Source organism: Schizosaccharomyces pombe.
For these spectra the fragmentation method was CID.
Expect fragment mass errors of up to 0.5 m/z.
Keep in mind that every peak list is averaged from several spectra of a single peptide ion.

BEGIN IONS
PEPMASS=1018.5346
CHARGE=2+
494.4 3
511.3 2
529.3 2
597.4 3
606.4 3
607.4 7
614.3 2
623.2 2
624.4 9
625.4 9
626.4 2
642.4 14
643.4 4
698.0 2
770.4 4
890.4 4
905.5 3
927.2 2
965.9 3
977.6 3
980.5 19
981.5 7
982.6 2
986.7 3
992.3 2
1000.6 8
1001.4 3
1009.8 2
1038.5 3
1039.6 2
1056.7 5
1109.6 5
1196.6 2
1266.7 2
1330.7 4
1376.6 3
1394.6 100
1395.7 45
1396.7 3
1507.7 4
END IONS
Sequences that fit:
* ILTSNIPTSEPIFEM[Oxidation]SIK (high, 99%)
Chemical formula: C91H150N20O30S
Monoisotopic mass: 2035.0547 Da
Backbone bonds with an ion: 9 of 17
Order not shown by the fragments: T3-N5, P7-T8, P11-I12, M15-K18
Assigned peaks:
494.4 → y4
623.2 → y5
770.4 → y6
980.5 → y8
1109.6 → y9
1196.6 → y10
1394.6 → y12
698.0 → y12++
1507.7 → y13
905.5 → y16++
529.3 → b5
642.4 → b6
1056.7 → b10
1266.7 → b12
606.4 → y5-NH3
1376.6 → y12-H2O
511.3 → b5-H2O
624.4 → b6-H2O
625.4 → b6-NH3
1038.5 → b10-H2O
614.3 → a6
626.4 → b6-NH3 iso1
643.4 → b6 iso1
981.5 → y8 iso1
1395.7 → y12 iso1